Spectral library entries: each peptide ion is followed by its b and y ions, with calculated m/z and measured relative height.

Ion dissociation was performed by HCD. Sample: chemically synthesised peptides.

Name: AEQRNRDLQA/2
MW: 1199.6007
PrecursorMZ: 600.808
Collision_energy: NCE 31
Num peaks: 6
201.087 183 b(2)
435.712 829 b(7) 2+
492.254 289 b(8) 2+
500.768 999 y(8) 2+
556.284 195 b(9) 2+
565.289 911 y(9) 2+

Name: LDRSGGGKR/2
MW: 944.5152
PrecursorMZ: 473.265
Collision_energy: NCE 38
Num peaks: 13
175.119 999 y(1)
229.118 32 b(2)
281.159 18 y(6) 2+
303.214 46 y(2)
359.209 382 y(7) 2+
385.219 81 b(3)
416.723 37 y(8) 2+
417.257 107 y(4)
474.278 100 y(5)
561.310 270 y(6)
586.294 32 b(6)
643.316 82 b(7)
771.411 218 b(8)

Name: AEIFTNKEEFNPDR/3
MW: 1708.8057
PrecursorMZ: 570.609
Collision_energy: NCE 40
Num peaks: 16
175.119 999 y(1)
201.087 684 b(2)
290.146 54 y(2)
314.171 63 b(3)
387.199 421 y(3)
501.242 225 y(4)
517.749 64 y(8) 2+
562.287 66 b(5)
574.770 45 y(9) 2+
625.294 51 y(10) 2+
648.310 362 y(5)
698.828 97 y(11) 2+
777.353 274 y(6)
906.395 366 y(7)
1034.490 130 y(8)
1148.533 57 y(9)

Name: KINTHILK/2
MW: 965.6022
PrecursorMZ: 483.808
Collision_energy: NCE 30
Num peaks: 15
147.113 999 y(1)
242.186 175 b(2)
260.197 603 y(2)
297.672 141 b(5) 2+
354.214 288 b(6) 2+
373.281 125 y(3)
410.756 74 b(7) 2+
419.761 36 y(7) 2+
510.340 108 y(4)
594.336 567 b(5)
611.388 114 y(5)
707.420 509 b(6)
725.430 941 y(6)
820.504 356 b(7)
838.515 728 y(7)

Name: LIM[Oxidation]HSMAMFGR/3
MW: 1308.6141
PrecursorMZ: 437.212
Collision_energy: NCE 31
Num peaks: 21
175.119 374 y(1)
190.108 29 y(3) 2+
227.175 107 b(2)
232.140 271 y(2)
255.628 32 y(4) 2+
256.138 32 b(4) 2+
299.655 96 b(5) 2+
374.211 62 b(3)
379.209 999 y(3)
400.693 16 b(7) 2+
468.713 498 y(8) 2+
510.249 902 y(4)
542.230 333 y(9) 2+
581.286 884 y(5)
598.302 176 b(5)
598.772 99 y(10) 2+
712.327 443 y(6)
729.342 75 b(6)
799.359 941 y(7)
800.379 390 b(7)
936.418 357 y(8)

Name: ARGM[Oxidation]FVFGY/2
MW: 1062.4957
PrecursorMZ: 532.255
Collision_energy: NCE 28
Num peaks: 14
182.081 657 y(1)
228.146 12 b(2)
239.103 888 y(2)
290.139 35 b(5) 2+
339.673 109 b(6) 2+
386.171 351 y(3)
413.207 35 b(7) 2+
432.202 52 b(4)
441.718 30 b(8) 2+
485.239 10 y(4)
579.271 245 b(5)
678.339 999 b(6)
825.408 871 b(7)
882.429 460 b(8)

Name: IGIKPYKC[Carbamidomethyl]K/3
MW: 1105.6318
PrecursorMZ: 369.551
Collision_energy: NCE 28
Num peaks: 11
147.113 29 y(1)
171.113 50 b(2)
307.143 76 y(2)
348.181 40 y(5) 2+
412.228 215 y(6) 2+
435.238 39 y(3)
468.770 25 y(7) 2+
497.281 999 y(8) 2+
598.302 27 y(4)
695.354 575 y(5)
823.449 62 y(6)

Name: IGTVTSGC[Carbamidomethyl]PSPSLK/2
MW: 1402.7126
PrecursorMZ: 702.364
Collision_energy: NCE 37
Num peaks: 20
147.113 95 y(1)
171.113 304 b(2)
260.197 108 y(2)
272.160 395 b(3)
347.229 77 y(3)
394.702 13 y(7) 2+
444.282 999 y(4)
466.729 3 y(9) 2+
472.277 6 b(5)
517.253 5 y(10) 2+
531.314 100 y(5)
559.309 3 b(6)
628.366 769 y(6)
788.397 98 y(7)
845.419 250 y(8)
932.451 372 y(9)
1033.498 548 y(10)
1132.567 73 y(11)
1233.614 17 y(12)
1290.636 55 y(13)

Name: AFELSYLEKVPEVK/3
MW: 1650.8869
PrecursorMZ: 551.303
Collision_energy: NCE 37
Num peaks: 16
147.113 613 y(1)
219.113 357 b(2)
246.181 500 y(2)
348.155 51 b(3)
471.287 102 y(8) 2+
472.277 999 y(4)
552.819 78 y(9) 2+
571.345 198 y(5)
596.335 146 y(10) 2+
652.877 72 y(11) 2+
699.440 149 y(6)
717.398 87 y(12) 2+
828.483 208 y(7)
941.567 300 y(8)
1104.630 51 y(9)
1191.662 100 y(10)

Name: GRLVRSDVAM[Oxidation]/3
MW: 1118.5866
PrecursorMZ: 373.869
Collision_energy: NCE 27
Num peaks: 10
166.053 229 y(1)
214.130 10 b(2)
237.090 33 y(2)
291.695 9 b(5) 2+
327.214 12 b(3)
392.725 999 b(7) 2+
426.282 10 b(4)
442.259 440 b(8) 2+
477.778 580 b(9) 2+
883.511 9 b(8)